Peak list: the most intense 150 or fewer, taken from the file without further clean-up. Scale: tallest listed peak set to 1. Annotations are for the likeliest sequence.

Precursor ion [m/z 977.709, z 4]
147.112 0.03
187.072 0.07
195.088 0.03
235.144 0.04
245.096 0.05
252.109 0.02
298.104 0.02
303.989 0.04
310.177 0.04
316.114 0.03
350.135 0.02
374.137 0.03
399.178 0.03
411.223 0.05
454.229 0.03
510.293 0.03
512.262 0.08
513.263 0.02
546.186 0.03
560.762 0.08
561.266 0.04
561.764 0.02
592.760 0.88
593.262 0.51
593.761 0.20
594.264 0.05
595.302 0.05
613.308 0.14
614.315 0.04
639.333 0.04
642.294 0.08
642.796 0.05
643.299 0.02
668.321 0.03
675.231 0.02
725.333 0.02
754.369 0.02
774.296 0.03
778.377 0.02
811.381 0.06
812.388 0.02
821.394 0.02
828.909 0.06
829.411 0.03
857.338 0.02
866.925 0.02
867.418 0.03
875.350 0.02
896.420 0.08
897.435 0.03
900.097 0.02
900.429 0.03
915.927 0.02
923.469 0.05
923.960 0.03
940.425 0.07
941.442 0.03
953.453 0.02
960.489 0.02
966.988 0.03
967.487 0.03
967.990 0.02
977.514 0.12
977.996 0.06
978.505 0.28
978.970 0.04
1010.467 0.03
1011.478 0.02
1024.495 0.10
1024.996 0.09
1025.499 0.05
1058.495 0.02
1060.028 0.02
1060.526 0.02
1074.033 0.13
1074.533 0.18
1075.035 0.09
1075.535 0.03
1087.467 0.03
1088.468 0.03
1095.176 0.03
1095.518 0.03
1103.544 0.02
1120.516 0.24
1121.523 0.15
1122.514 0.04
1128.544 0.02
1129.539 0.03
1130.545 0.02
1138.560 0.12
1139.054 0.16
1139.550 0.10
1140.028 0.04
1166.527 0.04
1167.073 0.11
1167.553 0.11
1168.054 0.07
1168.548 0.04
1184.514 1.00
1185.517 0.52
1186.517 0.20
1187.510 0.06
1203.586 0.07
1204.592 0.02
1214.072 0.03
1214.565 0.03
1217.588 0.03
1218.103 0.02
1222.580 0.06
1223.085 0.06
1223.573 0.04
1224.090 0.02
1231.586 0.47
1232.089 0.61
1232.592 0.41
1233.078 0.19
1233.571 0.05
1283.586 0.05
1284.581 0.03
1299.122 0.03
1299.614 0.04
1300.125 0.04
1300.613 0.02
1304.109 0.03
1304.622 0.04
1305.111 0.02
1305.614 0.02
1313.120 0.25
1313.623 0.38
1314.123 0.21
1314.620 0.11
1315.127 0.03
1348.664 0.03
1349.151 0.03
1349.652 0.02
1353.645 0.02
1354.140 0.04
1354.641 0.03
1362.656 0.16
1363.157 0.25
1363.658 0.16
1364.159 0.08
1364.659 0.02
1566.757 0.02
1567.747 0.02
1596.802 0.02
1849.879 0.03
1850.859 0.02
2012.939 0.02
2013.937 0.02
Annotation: 147.112: y1 +K, 310.177: y2 +Y, 411.223: y3 +T, 510.293: y4 +V, 639.333: y5 +E, 754.369: y6 +D, 811.381: y7 +G, 940.425: y8 +E, 1087.467: y9 +M[Oxidation], 1184.514: y10 +P, 592.760: y10(2+), 1283.586: y11 +V, 642.294: y11(2+), 195.088: b2 +GH, 252.109: b3 +G, 399.178: b4 +F, 512.262: b5 +I, 613.308: b6 +T, 896.420: b9 +PAD, 953.453: b10 +G, 1010.467: b11 +G, 668.321: b14(2+) +PDI, 866.925: b17(2+) +FLH, 923.469: b18(2+) +I, 966.988: b19(2+) +S, 1024.495: b20(2+) +D, 1074.033: b21(2+) +V, 1138.560: b22(2+) +E, 1167.073: b23(2+) +G, 778.377: b23(3+), 1231.586: b24(2+) +E, 821.394: b24(3+), 1313.120: b25(2+) +Y, 1362.656: b26(2+) +V, 1166.527: b33(3+), 1120.516: y10-64, 560.762: y10-64(2+), 595.302: b6-18, 1129.539: b22-18(2+), 1222.580: b24-18(2+), 1304.109: b25-18(2+), 1353.645: b26-18(2+), 187.072: internal AD, 245.096: internal PM[Oxidation], 298.104: internal EGE-18, 316.114: internal EGE, 350.135: internal GEY, 374.137: internal PM[Oxidation]E, 546.186: internal PM[Oxidation]EGD, 675.231: internal PM[Oxidation]EGDE, 513.263: b5 M+1, 561.266: y10-64(2+) M+1, 561.764: y10-64(2+) M+2, 593.262: y10(2+) M+1, 593.761: y10(2+) M+2, 594.264: y10(2+) M+3, 614.315: b6 M+1, 642.796: y11(2+) M+1, 643.299: y11(2+) M+2, 812.388: y7 M+1, 867.418: b17(2+) M+1, 967.487: b19(2+) M+1, 967.990: b19(2+) M+2, 1011.478: b11 M+1, 1024.996: b20(2+) M+1, 1025.499: b20(2+) M+2, 1074.533: b21(2+) M+1, 1075.035: b21(2+) M+2, 1075.535: b21(2+) M+3, 1088.468: y9 M+1, 1121.523: y10-64 M+1, 1139.054: b22(2+) M+1, 1139.550: b22(2+) M+2, 1185.517: y10 M+1, 1186.517: y10 M+2, 1187.510: y10 M+3, 1223.085: b24-18(2+) M+1, 1232.089: b24(2+) M+1, 1232.592: b24(2+) M+2, 1284.581: y11 M+1, 1304.622: b25-18(2+) M+1, 1313.623: b25(2+) M+1, 1314.123: b25(2+) M+2, 1314.620: b25(2+) M+3, 1354.140: b26-18(2+) M+1, 1354.641: b26-18(2+) M+2, 1363.157: b26(2+) M+1, 1363.658: b26(2+) M+2, 1364.159: b26(2+) M+3
Match: GHGFITPADGGPDIFLHISDVEGEYVPM[Oxidation]EGDEVTYK, probability 99%
PTMs: oxidation on M28
Molecular formula: C175H255N41O59S
Neutral mass: 3906.807 Da
Stretches of unproven order: G1-H2, P7-D9, P12-I14, F15-H17

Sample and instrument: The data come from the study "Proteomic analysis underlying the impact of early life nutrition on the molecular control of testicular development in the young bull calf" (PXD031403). In terms of species, the sample is from Bos taurus. Recorded for this sample: material: testes parenchyma. enzyme=trypsin. Peptides were fragmented with HCD and the spectra were recorded on Q Exactive.